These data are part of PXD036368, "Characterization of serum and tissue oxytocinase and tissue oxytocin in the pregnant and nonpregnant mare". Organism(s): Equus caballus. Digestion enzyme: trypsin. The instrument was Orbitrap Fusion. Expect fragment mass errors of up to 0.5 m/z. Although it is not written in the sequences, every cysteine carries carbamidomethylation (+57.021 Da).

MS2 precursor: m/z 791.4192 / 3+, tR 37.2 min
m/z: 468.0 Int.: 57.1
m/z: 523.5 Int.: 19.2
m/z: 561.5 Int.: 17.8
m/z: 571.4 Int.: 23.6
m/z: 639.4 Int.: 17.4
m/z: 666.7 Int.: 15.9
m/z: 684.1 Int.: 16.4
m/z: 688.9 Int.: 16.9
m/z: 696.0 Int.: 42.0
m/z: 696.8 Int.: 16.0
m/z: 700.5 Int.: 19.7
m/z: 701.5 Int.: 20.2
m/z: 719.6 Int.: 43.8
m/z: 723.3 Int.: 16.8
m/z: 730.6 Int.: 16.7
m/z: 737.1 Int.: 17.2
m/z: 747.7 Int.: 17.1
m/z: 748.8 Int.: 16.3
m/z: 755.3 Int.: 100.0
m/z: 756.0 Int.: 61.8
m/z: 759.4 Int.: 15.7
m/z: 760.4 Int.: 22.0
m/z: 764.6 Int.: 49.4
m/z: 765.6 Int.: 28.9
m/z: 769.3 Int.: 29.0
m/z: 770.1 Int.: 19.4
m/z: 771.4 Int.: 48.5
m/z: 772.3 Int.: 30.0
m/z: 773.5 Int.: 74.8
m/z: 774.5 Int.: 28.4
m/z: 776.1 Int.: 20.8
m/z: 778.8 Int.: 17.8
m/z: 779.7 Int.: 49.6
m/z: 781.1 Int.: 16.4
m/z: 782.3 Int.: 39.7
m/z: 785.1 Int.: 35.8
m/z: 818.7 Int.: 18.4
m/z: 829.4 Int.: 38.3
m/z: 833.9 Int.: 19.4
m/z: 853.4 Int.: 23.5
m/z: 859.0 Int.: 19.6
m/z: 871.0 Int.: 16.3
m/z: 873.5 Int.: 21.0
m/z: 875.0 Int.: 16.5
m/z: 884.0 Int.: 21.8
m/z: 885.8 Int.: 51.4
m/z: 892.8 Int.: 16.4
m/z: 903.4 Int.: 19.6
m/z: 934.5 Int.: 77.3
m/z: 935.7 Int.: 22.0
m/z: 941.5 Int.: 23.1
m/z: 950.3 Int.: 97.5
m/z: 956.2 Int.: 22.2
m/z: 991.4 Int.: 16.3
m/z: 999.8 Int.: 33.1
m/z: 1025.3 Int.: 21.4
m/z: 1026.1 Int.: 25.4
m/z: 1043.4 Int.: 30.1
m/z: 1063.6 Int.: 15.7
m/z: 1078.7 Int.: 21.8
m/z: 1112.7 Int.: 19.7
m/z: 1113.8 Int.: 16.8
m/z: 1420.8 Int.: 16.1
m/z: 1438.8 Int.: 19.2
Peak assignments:
571.4  y5+
700.5  y6+ +E
934.5  y8+ +PH
468.0  y8++
1063.6  y9+ +E
639.4  y11++ +TL
764.6  y13++ +HL
829.4  y14++ +E
885.8  y15++ +L
950.3  y16++ +E
999.8  y17++ +V
1078.7  y19++ +AS
1438.8  b13+
759.4  b14-H2O++
719.6  y19+++ or b13++
1043.4  y18++ or b19++
935.7  y8+ M+1
Best candidate: ESASVELEHLTLEPHEGLLLR (secure, 99%)
Modified residues: none
Molecular formula: C104H170N28O35
Calculated mass: 2371.2383 Da
Mass error: -1.1 ppm
Matched intensity: 34%
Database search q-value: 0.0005
Source protein: Solute carrier family 3 member 2 (SLC3A2, A0A3Q2HBF9)
Position in protein: 570-590
Measured neutral mass: 2371.236 Da